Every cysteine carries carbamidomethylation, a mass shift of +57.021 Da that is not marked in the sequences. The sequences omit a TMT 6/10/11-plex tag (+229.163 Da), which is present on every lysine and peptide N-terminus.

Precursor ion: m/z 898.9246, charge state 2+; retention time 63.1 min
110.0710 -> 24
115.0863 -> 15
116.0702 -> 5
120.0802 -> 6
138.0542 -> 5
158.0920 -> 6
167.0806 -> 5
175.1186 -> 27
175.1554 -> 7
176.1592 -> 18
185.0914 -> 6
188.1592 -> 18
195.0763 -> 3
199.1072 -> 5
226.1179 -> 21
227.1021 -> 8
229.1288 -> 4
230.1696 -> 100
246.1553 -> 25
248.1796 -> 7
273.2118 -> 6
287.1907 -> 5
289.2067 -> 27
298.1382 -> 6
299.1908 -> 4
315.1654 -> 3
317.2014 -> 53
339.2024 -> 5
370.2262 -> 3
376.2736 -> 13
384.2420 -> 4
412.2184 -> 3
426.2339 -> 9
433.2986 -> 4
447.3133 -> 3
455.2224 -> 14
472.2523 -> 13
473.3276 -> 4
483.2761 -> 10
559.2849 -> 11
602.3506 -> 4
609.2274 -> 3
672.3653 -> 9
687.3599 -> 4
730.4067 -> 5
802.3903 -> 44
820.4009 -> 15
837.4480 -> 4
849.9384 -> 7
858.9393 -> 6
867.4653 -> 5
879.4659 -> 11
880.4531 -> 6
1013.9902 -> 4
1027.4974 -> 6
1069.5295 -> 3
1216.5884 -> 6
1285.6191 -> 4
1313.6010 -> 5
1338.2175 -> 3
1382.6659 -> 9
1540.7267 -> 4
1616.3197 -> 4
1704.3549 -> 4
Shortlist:
1. SPS(ph)FGDPQLSPEAR (prob. 0.98)
Chemical formula: C72[13C]4H119N19[15N]O28P
Precursor error: +0.1 ppm
Bonds covered: 8 of 13
Organism: Homo sapiens
Precursor neutral mass: 1795.835 Da
Ion assignments:
- 175.1186: y1
- 246.1553: y2
- 472.2523: y4
- 559.2849: y5
- 672.3653: y6
- 1069.5295: y10
- 1216.5884: y11
- 317.2014: b1
- 158.0920: y1-NH3
- 229.1288: y2-NH3
- 455.2224: y4-NH3
- 879.4659: y8-H2O
- 880.4531: y8-NH3
- 1285.6191: y12-H3PO4
- 1382.6659: y13-H3PO4
- 483.2761: b3-H3PO4
- 687.3599: b5-H3PO4
- 802.3903: b6-H3PO4
- 1027.4974: b8-H3PO4
- 289.2067: a1
- 849.9384: precursor-H3PO4²⁺
- 167.0806: SP-H2O internal
- 185.0914: SP internal
- 199.1072: PE-CO internal
- 226.1179: PQ internal
- 227.1021: PE internal
- 298.1382: PEA internal
- 339.2024: PQL internal
- 426.2339: PQLS internal
- 120.0802: imm(F)
- 230.1696: intact tag

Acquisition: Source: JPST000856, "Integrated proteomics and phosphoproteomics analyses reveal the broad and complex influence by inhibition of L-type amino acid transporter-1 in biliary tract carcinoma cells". This sample is of Homo sapiens origin. Cells treated with JPH203 for 1 day; proteins digested, TMT-labelled, phosphopeptides enriched by immobilized metal affinity chromatography (IMAC) or whole proteome analysed; fractionated; LC-MS/MS on Q Exactive with MS2-based TMT quantitation. Recorded for this sample: strain: KKU-100; material: biliary tract cancer cells; extract: IMAC phosphopeptide enrichment. The proteins underwent trypsin digestion. Data were collected on Q Exactive.